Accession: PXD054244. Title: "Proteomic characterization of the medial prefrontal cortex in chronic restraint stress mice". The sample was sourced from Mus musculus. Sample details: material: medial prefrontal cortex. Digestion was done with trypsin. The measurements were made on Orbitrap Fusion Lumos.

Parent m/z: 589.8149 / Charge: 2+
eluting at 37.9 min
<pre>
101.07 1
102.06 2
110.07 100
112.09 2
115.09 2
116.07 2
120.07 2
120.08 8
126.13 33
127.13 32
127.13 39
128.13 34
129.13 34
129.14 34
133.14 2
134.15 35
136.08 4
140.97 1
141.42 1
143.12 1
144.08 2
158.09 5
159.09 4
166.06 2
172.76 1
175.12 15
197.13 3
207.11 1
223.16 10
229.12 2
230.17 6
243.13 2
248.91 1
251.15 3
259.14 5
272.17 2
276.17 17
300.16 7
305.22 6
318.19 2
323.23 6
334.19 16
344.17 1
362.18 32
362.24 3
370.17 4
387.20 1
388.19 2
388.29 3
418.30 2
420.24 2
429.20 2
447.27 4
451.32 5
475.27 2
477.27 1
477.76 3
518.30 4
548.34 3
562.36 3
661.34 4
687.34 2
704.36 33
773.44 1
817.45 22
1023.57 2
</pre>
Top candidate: Q(-nh3)LHIDALETR
Assignment confidence: more likely than not, 75%
Assigned peaks: 175.12 (y1) | 276.17 (y2) | 518.30 (y4) | 704.36 (y6) | 817.45 (y7) | 477.76 (y8²⁺) | 362.18 (b3) | 475.27 (b4) | 661.34 (b6) | 158.09 (y1-NH3) | 259.14 (y2-NH3) | 388.19 (y3-NH3) | 687.34 (y6-NH3) | 207.11 (b2-H2O) | 344.17 (b3-H2O) | 197.13 (a2) | 334.19 (a3) | 447.27 (a4) | 223.16 (int(LH-CO)) | 229.12 (int(ID)) | 243.13 (int(LE)) | 251.15 (int(LH)) | 300.16 (int(IDA)) | 429.20 (int(DALE)) | 102.06 (Imm-E) | 110.07 (Imm-H) | 112.09 (Imm-R-NH3)